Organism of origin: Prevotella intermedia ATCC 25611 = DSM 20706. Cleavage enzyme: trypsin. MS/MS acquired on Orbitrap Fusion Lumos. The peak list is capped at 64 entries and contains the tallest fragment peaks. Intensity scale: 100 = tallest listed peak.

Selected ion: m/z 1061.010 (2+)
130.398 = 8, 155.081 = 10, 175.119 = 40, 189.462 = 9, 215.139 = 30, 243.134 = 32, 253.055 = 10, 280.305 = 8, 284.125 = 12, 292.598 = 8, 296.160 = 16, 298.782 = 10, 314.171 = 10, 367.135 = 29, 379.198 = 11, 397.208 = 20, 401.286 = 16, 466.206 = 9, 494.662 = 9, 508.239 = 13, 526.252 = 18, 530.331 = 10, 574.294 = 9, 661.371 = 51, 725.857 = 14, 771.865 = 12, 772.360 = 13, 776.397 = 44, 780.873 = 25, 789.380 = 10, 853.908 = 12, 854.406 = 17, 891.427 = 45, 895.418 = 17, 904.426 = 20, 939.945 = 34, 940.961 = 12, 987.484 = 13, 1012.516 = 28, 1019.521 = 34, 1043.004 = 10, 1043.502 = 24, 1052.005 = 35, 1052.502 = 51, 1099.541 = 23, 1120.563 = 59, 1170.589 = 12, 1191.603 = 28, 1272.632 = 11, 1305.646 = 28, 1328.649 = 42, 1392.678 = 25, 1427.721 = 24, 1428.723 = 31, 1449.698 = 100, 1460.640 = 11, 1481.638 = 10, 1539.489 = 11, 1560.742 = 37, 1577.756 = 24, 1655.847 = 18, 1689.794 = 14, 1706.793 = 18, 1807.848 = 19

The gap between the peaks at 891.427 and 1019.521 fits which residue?
Delta = 128.094; match: lysine (K) (residue mass 128.095).

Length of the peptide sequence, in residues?
It contains 19 residues.

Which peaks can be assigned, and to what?
175.119 (y1) | 401.286 (y3) | 530.331 (y4) | 661.371 (y5) | 776.397 (y6) | 891.427 (y7) | 1019.521 (y8) | 1120.563 (y9) | 1191.603 (y10) | 1305.646 (y11) | 1392.678 (y12) | 1449.698 (y13) | 1577.756 (y14) | 789.380 (y14++) | 1706.793 (y15) | 853.908 (y15++) | 1807.848 (y16) | 904.426 (y16++) | 939.945 (y17++) | 243.134 (b2) | 314.171 (b3) | 1460.640 (b14) | 1560.742 (y14-NH3) | 780.873 (y14-NH3++) | 895.418 (y16-H2O++) | 987.484 (y18-H2O++) | 296.160 (b3-H2O) | 397.208 (b4-H2O) | 526.252 (b5-H2O) | 215.139 (a2) | 1052.005 (parent-H2O++) | 1052.502 (parent-NH3++) | 854.406 (y15++ isotope)

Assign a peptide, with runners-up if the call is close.
ELATEQGSNATKDDMELIR (prob. 0.99)

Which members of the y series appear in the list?
y1, y3, y4, y5, y6, y7, y8, y9, y10, y11, y12, y13, y14, y15, y16 and y17.

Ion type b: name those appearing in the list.
b2, b3 and b14.